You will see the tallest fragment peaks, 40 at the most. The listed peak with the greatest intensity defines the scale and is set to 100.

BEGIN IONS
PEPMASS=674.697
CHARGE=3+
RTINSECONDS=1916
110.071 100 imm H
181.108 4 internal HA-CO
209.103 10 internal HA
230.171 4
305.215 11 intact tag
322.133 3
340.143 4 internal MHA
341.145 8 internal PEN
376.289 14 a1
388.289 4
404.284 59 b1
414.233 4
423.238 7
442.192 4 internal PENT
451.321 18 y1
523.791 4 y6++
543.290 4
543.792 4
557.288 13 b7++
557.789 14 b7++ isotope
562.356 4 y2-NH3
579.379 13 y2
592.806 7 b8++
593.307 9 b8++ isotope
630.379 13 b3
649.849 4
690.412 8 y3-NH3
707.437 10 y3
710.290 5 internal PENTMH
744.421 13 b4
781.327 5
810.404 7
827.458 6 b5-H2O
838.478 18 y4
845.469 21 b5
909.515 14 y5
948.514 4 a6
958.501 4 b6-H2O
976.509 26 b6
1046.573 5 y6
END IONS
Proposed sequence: (tmtpro)-VPENTMHAMQQK(tmtpro)
Match confidence: 99%
Next best: none
Modifications: a TMTpro tag on the N-terminus and a TMTpro tag on K12 | Calculated mass: 2021.0683 Da | Explained intensity: 91% | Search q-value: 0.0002 | Precursor neutral mass: 2021.069 Da

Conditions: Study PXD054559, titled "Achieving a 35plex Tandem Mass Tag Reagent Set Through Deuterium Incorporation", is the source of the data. The sample was taken from Homo sapiens. Experimental condition: material: cells. Digestion protease: trypsin. Tandem mass spectra were obtained by HCD.